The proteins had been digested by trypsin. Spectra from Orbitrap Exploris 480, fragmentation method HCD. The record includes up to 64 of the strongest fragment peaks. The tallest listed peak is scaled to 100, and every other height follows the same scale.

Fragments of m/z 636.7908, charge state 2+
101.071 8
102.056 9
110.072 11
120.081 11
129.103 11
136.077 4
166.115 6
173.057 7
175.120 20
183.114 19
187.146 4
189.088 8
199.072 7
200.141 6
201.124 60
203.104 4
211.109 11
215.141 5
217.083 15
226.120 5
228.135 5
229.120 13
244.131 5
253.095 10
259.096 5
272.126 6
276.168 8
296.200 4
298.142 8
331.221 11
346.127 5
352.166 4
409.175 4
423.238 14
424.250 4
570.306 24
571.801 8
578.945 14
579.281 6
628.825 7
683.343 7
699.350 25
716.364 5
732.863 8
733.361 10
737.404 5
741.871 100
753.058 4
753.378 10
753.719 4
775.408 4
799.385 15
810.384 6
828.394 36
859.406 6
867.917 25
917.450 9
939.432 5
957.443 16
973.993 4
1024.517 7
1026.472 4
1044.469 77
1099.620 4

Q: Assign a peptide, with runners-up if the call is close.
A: EVSEEEFFTR
Estimated probability: 90%

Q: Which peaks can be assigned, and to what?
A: a1+ = 102.06, immonium F = 120.08, y1+ = 175.12, internal SE-CO = 189.09, internal SE-H2O = 199.07, a2+ = 201.12, b2-H2O+ = 211.11, internal SE = 217.08, b2+ = 229.12, internal EE = 259.10, y2+ = 276.17, b3-H2O+ = 298.14, internal SEE = 346.13, y3+ = 423.24, y4+ = 570.31, y5+ = 699.35, y6-H2O+ = 810.38, y6+ = 828.39, y7-H2O+ = 939.43, y7+ = 957.44, y8+ = 1044.47

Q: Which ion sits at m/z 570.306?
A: m/z 570.306: y4+, the last 4 residues (FFTR), charge 1+.

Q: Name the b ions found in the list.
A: b2.